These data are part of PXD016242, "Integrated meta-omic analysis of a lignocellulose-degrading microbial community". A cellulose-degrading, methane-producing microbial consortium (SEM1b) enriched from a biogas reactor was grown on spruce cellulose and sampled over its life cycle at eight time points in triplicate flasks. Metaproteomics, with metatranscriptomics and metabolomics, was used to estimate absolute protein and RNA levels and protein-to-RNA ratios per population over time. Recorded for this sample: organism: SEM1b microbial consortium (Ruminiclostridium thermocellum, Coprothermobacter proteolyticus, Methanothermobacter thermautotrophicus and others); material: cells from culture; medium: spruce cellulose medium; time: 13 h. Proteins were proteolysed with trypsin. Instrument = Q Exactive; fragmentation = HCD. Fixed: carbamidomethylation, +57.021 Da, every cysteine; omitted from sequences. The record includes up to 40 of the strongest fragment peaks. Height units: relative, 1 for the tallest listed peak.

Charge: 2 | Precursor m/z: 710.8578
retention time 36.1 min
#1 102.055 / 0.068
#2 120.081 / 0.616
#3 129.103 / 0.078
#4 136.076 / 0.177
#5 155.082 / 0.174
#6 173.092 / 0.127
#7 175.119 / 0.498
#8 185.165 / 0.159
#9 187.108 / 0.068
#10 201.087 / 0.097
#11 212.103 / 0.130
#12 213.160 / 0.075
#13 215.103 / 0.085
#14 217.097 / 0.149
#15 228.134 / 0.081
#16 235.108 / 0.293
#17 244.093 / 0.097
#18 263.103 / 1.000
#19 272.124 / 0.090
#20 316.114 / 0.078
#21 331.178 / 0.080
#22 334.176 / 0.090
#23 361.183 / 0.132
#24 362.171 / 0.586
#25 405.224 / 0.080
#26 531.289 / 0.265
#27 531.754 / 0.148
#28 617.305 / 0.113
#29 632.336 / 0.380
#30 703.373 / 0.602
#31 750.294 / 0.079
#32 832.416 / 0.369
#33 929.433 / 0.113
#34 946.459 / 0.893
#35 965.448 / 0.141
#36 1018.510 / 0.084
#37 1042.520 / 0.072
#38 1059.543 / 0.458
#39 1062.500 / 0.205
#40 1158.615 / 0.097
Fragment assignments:
175.119 → y1 +R
361.183 → y3 +AD
531.289 → y5 +GL
632.336 → y6 +T
703.373 → y7 +A
832.416 → y8 +E
946.459 → y9 +N
1059.543 → y10 +L
1158.615 → y11 +V
263.103 → b2 +FD
362.171 → b3 +V
929.433 → b9-H2O
1042.520 → b10-H2O
235.108 → a2
334.176 → a3
155.082 → AT-H2O internal
173.092 → AT internal
185.165 → VL-CO internal
187.108 → DV-CO internal
201.087 → EA internal
213.160 → VL internal
215.103 → DV internal
228.134 → LN internal
244.093 → NE internal
102.055 → E immonium
120.081 → F immonium
Assignment: FDVLNEATGLADR
Chance of being right: 99%
Also possible: n/a
Mods: none | Chemical formula: C61H97N17O22 | Monoisotopic mass: 1419.6994 Da | Precursor error: +1.2 ppm | Intensity explained: 82% | Organism: Acetivibrio thermocellus | Measured neutral mass: 1419.701 Da | Cleavage: one end was not made by the enzyme